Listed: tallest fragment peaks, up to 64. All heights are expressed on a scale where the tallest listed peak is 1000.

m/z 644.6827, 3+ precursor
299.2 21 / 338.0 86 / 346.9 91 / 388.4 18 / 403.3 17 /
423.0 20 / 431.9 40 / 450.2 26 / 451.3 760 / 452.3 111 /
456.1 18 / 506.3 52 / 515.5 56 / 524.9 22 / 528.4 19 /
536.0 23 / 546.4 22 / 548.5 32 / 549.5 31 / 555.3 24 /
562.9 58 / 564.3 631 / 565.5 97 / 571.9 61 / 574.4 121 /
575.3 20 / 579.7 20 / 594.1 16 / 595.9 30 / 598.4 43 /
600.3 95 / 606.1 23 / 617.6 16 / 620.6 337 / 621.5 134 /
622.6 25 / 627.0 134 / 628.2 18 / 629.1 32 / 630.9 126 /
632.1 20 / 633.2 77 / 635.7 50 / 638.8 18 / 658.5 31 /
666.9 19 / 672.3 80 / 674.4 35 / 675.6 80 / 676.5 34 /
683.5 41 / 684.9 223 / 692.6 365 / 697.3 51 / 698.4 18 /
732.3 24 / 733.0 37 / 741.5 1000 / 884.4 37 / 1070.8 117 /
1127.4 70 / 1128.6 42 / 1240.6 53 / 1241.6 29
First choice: (ac)-MFEARLIQGS(ph)ILK(tmtpro)
Confidence: moderate, 70%
Competing matches: (tmtpro)-VT(ph)IEYYSQLK(tmtpro) - very low, 5%; something unlisted - very low, 25%
Different peptides fit this precursor.
What each peak is for the leading candidate:
b3 450.2
y1 451.3
y6(2+) 515.5
y2-H2O 546.4
y2 564.3
y2 13C 565.5
y7(2+) 571.9
b11-H3PO4(2+) 635.7
b11(2+) 684.9
b12-H3PO4(2+) 692.6
b12(2+) 741.5

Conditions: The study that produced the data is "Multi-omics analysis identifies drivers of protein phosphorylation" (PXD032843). Species: Mus musculus. The study asks which genetic factors drive protein phosphorylation across genetically diverse mice. Heart, kidney and liver from one male and one female mouse of each of 58 Collaborative Cross strains were profiled for proteins, phosphopeptides and transcripts. Phosphorylation QTL were mapped and mediation analysis identified kinases and other regulators. Each run is a TMT multiplex of many mice. Digestion of the proteins employed trypsin. Fragmented by CID. The fragment scans are low resolution (about ±0.5 m/z).